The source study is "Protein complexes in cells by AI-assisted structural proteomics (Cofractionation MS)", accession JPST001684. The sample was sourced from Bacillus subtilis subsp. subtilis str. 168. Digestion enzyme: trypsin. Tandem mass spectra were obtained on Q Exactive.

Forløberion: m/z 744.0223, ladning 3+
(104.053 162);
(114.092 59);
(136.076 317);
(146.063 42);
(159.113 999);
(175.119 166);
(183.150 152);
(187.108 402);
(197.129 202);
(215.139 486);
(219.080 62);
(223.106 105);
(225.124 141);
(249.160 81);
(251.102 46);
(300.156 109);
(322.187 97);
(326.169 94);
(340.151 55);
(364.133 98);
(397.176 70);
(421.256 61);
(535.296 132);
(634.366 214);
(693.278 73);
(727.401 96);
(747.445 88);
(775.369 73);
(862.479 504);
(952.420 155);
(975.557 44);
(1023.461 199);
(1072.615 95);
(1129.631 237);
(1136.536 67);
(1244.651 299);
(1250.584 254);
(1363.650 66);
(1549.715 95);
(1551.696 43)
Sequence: SVMSYIDAINLAMKEEMER - 99%
Modifications: none | Mass error: -1.3 ppm | Backbone bonds with an ion: 9 of 18 | Source protein: 2-oxoisovalerate dehydrogenase subunit beta (bfmBAB, P37941) | Location: 2-20 | Precursor neutral mass: 2229.045 Da | Order not fixed by the main ion series: S1-V2, M3-I6, D7-A8, M13-K14, E15-E18
Fragment ions:
- a2, 159.113
- b2, 187.108
- imm. Y, 136.076
- y10, 1250.584
- y8, 1023.461
- y1, 175.119
- imm. M, 104.053
- y7, 952.420
- internal IDA, 300.156
- internal SY-CO, 223.106
- y13, 1549.715
- y5, 693.278
- y13^2, 775.369
- y9, 1136.536
- y11, 1363.650
- internal MS, 219.080
- internal SY, 251.102